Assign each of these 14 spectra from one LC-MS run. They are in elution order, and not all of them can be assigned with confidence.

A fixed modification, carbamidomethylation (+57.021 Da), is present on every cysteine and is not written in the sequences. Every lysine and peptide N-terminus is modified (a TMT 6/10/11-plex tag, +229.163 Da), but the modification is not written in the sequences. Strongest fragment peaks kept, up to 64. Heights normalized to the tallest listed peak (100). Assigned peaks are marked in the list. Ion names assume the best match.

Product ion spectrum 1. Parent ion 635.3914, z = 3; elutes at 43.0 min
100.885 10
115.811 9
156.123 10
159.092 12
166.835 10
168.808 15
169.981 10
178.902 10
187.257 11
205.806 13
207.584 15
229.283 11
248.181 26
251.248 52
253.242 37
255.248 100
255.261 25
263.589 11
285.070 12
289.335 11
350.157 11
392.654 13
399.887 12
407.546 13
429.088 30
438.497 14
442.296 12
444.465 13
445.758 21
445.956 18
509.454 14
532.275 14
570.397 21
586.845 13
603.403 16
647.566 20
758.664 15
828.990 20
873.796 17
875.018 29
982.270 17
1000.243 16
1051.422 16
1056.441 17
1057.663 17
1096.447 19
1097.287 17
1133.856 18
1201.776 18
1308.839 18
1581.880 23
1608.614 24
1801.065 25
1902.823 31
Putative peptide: not identified

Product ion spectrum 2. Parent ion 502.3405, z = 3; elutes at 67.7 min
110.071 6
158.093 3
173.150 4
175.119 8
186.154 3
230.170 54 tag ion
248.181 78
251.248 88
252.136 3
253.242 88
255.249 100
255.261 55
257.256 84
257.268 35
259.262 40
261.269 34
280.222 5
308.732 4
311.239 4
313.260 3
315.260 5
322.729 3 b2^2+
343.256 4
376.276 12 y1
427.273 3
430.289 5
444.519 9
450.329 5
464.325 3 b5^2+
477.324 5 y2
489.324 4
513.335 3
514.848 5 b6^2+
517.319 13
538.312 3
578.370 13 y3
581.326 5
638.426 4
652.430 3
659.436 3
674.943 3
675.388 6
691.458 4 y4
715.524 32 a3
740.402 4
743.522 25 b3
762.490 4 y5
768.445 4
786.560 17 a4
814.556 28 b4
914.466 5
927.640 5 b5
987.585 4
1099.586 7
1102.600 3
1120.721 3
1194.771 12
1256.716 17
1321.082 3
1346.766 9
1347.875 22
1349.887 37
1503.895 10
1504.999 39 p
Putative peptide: KGVAITTK
ID confidence: fairly high
PTMs: only the fixed ones; Chemical formula: C60[13C]12H128N13[15N]3O17; Theoretical neutral mass: 1503.9957 Da; Protein: NAD(P)-binding domain-containing protein (A0A3Q2D4C1)

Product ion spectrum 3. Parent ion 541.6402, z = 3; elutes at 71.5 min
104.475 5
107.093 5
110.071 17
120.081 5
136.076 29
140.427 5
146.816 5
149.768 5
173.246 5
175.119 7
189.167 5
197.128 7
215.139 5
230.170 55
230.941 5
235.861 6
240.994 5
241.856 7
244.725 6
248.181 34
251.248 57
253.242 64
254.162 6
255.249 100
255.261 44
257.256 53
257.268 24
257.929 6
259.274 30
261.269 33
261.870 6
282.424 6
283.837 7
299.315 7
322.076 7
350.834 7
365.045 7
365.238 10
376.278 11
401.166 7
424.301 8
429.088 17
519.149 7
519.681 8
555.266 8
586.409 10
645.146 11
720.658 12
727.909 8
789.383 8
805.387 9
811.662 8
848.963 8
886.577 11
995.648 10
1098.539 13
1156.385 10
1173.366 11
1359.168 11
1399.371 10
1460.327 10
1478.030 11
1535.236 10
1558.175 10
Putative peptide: unassigned

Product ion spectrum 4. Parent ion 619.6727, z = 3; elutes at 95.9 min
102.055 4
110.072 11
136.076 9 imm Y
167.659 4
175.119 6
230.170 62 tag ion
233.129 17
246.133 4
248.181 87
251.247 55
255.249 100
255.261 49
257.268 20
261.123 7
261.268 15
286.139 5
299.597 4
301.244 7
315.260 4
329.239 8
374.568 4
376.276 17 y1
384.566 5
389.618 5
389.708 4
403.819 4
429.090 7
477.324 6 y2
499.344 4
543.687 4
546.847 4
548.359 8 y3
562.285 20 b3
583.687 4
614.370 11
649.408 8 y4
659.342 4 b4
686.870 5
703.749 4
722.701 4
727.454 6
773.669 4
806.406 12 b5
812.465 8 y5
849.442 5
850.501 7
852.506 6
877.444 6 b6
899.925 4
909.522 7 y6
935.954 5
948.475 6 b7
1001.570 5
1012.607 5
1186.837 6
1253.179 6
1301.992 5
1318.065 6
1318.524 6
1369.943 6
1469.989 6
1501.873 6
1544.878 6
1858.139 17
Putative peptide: MSNPFAAPYTATK
ID confidence: fairly high
PTMs: only the fixed ones; Chemical formula: C79[13C]8H135N17[15N]2O23S; Theoretical neutral mass: 1855.9908 Da; Protein: Hydroxysteroid (11-beta) dehydrogenase 1-like a (A0A3Q2EB19)

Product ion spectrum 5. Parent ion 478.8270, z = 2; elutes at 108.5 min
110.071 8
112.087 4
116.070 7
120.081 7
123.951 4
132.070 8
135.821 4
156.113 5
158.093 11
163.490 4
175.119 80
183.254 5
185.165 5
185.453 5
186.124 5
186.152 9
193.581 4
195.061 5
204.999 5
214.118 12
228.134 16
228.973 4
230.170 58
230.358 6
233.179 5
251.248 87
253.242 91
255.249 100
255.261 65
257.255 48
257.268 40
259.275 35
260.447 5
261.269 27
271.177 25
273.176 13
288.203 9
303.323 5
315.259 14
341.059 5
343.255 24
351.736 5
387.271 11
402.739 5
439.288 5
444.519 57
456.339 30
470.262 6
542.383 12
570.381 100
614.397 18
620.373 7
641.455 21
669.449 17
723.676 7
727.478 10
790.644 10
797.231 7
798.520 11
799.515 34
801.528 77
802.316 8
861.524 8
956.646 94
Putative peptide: not identified

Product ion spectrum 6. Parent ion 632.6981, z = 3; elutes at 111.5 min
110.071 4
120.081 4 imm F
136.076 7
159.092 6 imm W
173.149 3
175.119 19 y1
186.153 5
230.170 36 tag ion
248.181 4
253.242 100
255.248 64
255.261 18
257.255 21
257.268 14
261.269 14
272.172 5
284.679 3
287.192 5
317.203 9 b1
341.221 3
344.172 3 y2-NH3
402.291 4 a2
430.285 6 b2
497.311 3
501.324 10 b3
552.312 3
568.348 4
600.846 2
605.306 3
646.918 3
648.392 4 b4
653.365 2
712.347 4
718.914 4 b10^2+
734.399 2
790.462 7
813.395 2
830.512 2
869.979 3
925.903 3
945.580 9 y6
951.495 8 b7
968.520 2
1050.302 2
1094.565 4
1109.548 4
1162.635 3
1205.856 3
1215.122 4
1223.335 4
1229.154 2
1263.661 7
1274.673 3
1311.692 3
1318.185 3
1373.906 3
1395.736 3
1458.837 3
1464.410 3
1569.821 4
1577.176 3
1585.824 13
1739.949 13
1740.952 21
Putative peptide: SLAFSTDKAGVWR
ID confidence: fairly high
PTMs: only the fixed ones; Chemical formula: C81[13C]8H140N20[15N]2O23; Theoretical neutral mass: 1895.0671 Da; Protein: Cytochrome P450 1A (A0A3Q2CQH2)

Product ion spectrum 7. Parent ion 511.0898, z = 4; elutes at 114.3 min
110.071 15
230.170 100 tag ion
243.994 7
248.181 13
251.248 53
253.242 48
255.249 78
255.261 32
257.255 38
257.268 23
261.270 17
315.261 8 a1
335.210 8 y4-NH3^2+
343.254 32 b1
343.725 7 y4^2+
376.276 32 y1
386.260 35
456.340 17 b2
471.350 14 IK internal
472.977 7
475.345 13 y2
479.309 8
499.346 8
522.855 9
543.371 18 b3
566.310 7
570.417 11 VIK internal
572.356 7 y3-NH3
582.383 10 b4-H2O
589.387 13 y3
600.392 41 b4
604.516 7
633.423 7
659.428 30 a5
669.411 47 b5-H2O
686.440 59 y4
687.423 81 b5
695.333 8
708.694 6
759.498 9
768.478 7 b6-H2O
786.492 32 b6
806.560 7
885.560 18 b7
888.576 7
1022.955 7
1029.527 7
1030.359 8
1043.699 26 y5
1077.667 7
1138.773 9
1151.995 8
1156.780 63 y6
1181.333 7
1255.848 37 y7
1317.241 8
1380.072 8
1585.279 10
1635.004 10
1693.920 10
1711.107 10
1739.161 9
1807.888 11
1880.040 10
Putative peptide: ILSGSVVIKPNVK
ID confidence: high
PTMs: only the fixed ones; Chemical formula: C86[13C]12H172N19[15N]3O23; Theoretical neutral mass: 2040.3279 Da

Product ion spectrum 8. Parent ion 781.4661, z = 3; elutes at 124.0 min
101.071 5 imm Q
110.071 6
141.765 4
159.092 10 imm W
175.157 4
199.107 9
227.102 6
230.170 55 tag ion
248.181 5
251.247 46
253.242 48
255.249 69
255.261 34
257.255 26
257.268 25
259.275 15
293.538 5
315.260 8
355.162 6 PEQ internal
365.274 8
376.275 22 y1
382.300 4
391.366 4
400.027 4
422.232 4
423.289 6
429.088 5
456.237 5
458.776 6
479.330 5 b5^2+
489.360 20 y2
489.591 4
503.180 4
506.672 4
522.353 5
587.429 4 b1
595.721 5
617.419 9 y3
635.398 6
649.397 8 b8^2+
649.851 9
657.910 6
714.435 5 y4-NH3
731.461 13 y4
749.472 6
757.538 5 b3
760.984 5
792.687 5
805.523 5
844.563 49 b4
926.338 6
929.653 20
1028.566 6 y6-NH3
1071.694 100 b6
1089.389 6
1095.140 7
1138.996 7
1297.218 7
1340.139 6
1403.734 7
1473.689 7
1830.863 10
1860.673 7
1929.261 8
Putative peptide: KGISLNPEQWNQLK
ID confidence: high
PTMs: only the fixed ones; Chemical formula: C98[13C]12H179N24[15N]3O28; Theoretical neutral mass: 2341.3727 Da; Protein: Activated RNA polymerase II transcriptional coactivator p15 (A0A3Q2GQN5)

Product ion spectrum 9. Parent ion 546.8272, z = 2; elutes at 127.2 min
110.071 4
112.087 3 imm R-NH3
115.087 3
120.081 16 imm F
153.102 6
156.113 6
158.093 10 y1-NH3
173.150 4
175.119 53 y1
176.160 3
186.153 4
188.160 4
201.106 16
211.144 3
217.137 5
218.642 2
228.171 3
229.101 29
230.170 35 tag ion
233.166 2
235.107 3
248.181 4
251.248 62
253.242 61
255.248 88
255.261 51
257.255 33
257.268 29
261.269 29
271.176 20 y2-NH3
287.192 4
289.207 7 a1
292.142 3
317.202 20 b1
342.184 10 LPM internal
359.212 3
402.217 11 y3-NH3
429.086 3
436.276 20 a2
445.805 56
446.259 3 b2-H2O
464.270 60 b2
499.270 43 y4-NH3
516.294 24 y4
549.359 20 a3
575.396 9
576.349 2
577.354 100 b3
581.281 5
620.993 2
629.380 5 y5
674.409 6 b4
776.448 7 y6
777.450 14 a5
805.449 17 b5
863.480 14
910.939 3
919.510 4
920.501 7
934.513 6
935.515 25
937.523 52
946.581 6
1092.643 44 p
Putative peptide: SFLPMIR
ID confidence: fairly high
PTMs: only the fixed ones; Chemical formula: C48[13C]4H86N11[15N]O11S; Theoretical neutral mass: 1091.6364 Da

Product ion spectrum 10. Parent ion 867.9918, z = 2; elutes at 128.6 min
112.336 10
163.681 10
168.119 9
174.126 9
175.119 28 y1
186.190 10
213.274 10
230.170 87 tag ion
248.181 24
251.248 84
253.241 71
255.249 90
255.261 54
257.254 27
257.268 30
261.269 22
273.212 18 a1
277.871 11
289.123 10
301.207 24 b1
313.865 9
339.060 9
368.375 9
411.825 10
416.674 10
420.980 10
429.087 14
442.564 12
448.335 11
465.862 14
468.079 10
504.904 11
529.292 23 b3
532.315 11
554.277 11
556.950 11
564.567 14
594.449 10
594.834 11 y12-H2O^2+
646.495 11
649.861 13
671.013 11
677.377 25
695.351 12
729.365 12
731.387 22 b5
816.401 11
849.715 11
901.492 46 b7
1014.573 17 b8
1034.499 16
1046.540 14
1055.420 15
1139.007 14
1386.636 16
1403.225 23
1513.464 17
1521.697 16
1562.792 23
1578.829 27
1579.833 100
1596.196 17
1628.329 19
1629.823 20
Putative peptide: ANNTTLGLAAGVFTR
ID confidence: fairly high
PTMs: only the fixed ones; Chemical formula: C73[13C]4H128N21[15N]O23; Theoretical neutral mass: 1733.9627 Da; Protein: Aldehyde dehydrogenase 9 family, member A1b (A0A3Q2CZ46)

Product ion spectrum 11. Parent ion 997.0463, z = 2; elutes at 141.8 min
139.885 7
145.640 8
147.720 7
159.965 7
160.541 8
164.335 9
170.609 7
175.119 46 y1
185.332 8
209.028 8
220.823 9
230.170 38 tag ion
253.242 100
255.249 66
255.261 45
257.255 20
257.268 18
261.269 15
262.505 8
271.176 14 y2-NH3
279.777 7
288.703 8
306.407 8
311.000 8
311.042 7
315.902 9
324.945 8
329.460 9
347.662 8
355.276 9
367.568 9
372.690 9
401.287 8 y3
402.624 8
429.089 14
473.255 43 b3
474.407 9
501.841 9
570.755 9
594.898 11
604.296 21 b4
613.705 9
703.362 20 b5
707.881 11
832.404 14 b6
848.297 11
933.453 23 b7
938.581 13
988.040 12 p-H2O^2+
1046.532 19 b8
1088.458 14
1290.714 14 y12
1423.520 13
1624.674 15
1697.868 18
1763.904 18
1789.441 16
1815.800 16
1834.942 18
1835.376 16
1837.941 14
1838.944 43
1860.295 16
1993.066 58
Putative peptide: GGEMVETLTVGSTTLIR
ID confidence: high
PTMs: only the fixed ones; Chemical formula: C82[13C]4H150N21[15N]O29S; Theoretical neutral mass: 1992.0764 Da; Protein: Fatty acid-binding protein, liver-type (A0A3Q2GN34)

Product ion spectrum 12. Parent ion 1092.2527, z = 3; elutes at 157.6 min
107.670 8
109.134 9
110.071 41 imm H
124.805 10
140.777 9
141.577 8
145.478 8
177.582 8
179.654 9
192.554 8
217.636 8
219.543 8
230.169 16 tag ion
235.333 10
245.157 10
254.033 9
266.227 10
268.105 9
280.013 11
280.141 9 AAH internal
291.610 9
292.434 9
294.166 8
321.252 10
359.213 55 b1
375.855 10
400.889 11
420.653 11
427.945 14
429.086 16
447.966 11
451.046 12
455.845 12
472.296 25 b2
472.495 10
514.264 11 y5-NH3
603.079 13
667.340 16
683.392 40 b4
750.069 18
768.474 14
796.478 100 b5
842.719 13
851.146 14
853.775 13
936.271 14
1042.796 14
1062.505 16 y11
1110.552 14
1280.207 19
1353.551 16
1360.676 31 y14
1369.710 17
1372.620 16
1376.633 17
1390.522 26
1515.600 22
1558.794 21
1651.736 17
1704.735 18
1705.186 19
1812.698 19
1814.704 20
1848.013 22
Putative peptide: EIPNLPPVAAHTANFLLNASNSAATPASTR
ID confidence: low

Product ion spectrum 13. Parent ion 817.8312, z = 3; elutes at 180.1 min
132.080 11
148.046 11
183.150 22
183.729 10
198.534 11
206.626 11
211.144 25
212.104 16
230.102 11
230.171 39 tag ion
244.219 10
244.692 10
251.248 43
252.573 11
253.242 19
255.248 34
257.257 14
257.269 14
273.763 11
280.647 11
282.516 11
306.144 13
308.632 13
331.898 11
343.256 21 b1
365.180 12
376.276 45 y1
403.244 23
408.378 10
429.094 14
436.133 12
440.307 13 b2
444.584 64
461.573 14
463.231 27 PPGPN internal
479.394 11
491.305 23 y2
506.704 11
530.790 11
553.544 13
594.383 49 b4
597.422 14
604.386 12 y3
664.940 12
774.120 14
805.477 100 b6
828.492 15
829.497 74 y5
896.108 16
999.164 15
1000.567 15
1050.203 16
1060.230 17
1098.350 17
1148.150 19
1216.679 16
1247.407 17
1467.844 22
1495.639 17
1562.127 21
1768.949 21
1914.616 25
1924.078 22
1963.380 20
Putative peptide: LPPGPNPLPLIGNLPQIDK
ID confidence: fairly high
PTMs: only the fixed ones; Chemical formula: C109[13C]8H193N25[15N]2O29; Theoretical neutral mass: 2450.4667 Da

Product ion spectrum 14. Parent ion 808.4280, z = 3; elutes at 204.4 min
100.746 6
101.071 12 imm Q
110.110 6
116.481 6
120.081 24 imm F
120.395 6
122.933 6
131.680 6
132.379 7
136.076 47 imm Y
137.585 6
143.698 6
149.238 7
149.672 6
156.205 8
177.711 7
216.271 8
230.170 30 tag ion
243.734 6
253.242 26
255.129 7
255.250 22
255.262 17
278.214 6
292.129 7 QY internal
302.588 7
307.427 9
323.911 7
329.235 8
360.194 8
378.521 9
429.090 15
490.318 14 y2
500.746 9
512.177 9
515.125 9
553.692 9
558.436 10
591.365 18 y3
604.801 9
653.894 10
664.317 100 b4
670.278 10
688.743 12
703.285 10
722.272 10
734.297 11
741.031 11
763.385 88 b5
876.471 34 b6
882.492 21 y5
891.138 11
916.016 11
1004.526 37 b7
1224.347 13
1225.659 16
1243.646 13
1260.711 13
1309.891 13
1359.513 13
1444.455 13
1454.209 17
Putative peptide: SMTDVLQYFLNYQTNK
ID confidence: fairly high
PTMs: only the fixed ones; Chemical formula: C104[13C]8H173N23[15N]2O32S; Theoretical neutral mass: 2422.2608 Da; Protein: Cytochrome P450, family 3, subfamily A, polypeptide 65 (A0A3Q2G4F2)

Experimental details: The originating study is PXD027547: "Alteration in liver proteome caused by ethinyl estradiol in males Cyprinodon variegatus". Taxonomy: Cyprinodon variegatus. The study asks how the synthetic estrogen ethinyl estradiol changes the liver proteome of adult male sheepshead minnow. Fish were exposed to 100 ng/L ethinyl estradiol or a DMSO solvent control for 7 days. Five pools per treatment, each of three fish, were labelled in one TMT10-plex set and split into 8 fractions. Recorded for this sample: run type: fraction series; material: liver; sex: male; TMT mix: 5 ethinyl estradiol 100 ng/L pools and 5 solvent control (DMSO) pools; time: 7 days exposure. Proteins were proteolysed with trypsin. Acquisition instrument: LTQ Orbitrap Elite.